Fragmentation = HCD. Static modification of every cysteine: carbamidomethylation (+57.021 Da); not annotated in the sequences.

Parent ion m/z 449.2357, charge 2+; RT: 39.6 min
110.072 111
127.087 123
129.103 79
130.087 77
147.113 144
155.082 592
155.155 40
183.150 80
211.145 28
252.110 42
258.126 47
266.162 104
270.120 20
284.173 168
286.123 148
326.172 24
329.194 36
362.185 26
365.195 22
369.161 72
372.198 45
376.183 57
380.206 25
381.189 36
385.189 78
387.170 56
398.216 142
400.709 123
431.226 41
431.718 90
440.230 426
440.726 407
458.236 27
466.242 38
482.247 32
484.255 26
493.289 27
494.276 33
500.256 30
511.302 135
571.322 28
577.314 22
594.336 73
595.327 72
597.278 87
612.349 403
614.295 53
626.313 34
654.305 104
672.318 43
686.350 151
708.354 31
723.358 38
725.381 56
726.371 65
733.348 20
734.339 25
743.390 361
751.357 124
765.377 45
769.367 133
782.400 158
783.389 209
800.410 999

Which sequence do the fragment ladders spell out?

The precursor appears at m/z 449.2357 with charge 2+; its neutral mass is 896.457 Da.

The y series goes from the C-terminus, and its starting value is water plus a proton (19.018):
y1 147.113: +128.095 = K
y2 284.173: +137.060 = H
y3 398.216: +114.043 = N
y4 511.302: +113.086 = L/I
y5 612.349: +101.047 = T
y6 743.390: +131.041 = M
y7 800.410: +57.020 = G
Gap between the last y ion and the whole peptide (MH+): 97.05 = P

The b-ion series, read from the N-terminus, with a start of 1.007 (one proton):
b2 155.082: +154.075 = a gap that could be G + P
b3 286.123: +131.041 = M
b4 387.170: +101.047 = T
b5 500.256: +113.086 = L/I
b6 614.295: +114.039 = N
b7 751.357: +137.062 = H
Mass difference, last b ion to MH+ minus H2O: 128.10 = K

PGMTLNHK, calculated mass 896.454 Da, is the peptide that was matched. Note that the steps do not separate L from I.

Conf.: confident
Fragment annotation: y1 +K (147.113) | y2 +H (284.173) | y3 +N (398.216) | y4 +L (511.302) | y5 +T (612.349) | y6 +M (743.390) | y6^2+ (372.198) | y7 +G (800.410) | y7^2+ (400.709) | b2 +PG (155.082) | b3 +M (286.123) | b4 +T (387.170) | b5 +L (500.256) | b6 +N (614.295) | b7 +H (751.357) | b7^2+ (376.183) | y1-H2O (129.103) | y1-NH3 (130.087) | y2-H2O (266.162) | y3-H2O (380.206) | y3-NH3 (381.189) | y4-H2O (493.289) | y4-NH3 (494.276) | y5-H2O (594.336) | y5-NH3 (595.327) | y6-H2O (725.381) | y7-H2O (782.400) | y7-NH3 (783.389) | b4-H2O (369.161) | b5-H2O (482.247) | b6-NH3 (597.278) | b7-H2O (733.348) | b7-NH3 (734.339) | a2 (127.087) | a3 (258.126) | a7 (723.358) | precursor-H2O^2+ (440.230) | precursor-NH3^2+ (440.726) | NH internal (252.110) | LNH internal (365.195) | TLNH internal (466.242) | imm(H) (110.072)